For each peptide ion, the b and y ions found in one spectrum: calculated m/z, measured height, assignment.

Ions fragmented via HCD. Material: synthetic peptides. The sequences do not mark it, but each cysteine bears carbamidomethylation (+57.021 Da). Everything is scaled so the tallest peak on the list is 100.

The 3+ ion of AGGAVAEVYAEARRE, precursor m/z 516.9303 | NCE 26
129.066 (13) [b2];
186.087 (18) [b3];
257.124 (21) [b4];
356.193 (7) [b5];
427.230 (1) [b6];
447.725 (2) [y7 2+];
497.259 (7) [y8 2+];
561.781 (21) [y9 2+];
597.299 (100) [y10 2+];
646.833 (64) [y11 2+];
682.352 (12) [y12 2+];
710.863 (38) [y13 2+];
739.373 (38) [y14 2+]

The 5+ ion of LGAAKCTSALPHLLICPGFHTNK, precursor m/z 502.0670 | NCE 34
131.081 (3) [y2 2+];
147.113 (23) [y1];
171.113 (31) [b2];
235.122 (44) [y6 3+];
242.150 (8) [b3];
250.135 (7) [y4 2+];
261.156 (20) [y2];
323.669 (5) [y5 2+];
362.203 (22) [y3];
400.706 (31) [y7 2+];
403.213 (3) [b12 3+];
479.587 (7) [y12 3+];
480.721 (18) [y8 2+];
499.262 (37) [y4];
511.938 (9) [y13 3+];
537.263 (7) [y9 2+];
573.312 (4) [y15 3+];
593.805 (7) [y10 2+];
602.322 (3) [y16 3+];
604.316 (51) [b12 2+];
646.331 (27) [y5];
650.348 (5) [y11 2+];
660.858 (51) [b13 2+];
689.349 (5) [y18 3+];
703.352 (30) [y6];
717.400 (38) [b14 2+];
718.877 (13) [y12 2+];
767.403 (19) [y13 2+];
789.392 (4) [b8];
798.412 (5) [y22 3+];
800.405 (100) [y7];
823.945 (4) [y14 2+];
860.429 (25) [b9];
902.980 (3) [y16 2+];
960.436 (22) [y8];
973.514 (4) [b10];
1073.520 (12) [y9];
1186.604 (13) [y10];
1299.688 (8) [y11]

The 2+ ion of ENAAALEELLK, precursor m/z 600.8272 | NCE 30
147.113 (21) [y1];
244.093 (24) [b2];
260.197 (15) [y2];
315.130 (20) [b3];
373.281 (11) [y3];
386.167 (6) [b4];
502.324 (11) [y4];
631.366 (39) [y5];
744.450 (68) [y6];
815.487 (100) [y7];
886.524 (48) [y8];
957.562 (36) [y9]

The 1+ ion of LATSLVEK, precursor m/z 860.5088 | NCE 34
147.113 (27) [y1];
185.128 (34) [b2];
276.155 (57) [y2];
286.176 (28) [b3];
373.208 (68) [b4];
375.224 (100) [y3];
486.292 (68) [b5];
488.308 (42) [y4];
575.340 (41) [y5];
585.361 (25) [b6];
676.388 (41) [y6];
714.403 (6) [b7];
747.425 (11) [y7]

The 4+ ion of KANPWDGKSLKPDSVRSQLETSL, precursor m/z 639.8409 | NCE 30
132.102 (72) [y1];
200.139 (7) [b2];
219.134 (83) [y2];
314.182 (17) [b3];
320.182 (11) [y3];
492.749 (4) [b9 2+];
549.291 (6) [b10 2+];
560.304 (22) [y10 2+];
597.314 (3) [b5];
613.338 (66) [b11 2+];
665.685 (17) [b18 3+];
666.344 (12) [y12 2+];
703.380 (29) [b19 3+];
712.341 (22) [b6];
719.378 (4) [b13 2+];
746.394 (100) [b20 3+];
780.077 (74) [b21 3+];
809.087 (47) [b22 3+];
810.087 (17) [y22 3+];
812.428 (3) [b15 2+];
830.449 (6) [y15 2+];
894.497 (4) [y16 2+];
897.458 (8) [b8];
984.490 (3) [b9];
998.024 (3) [b18 2+];
1097.574 (10) [b10];
1119.087 (3) [b20 2+];
1119.600 (4) [y10];
1225.669 (3) [b11]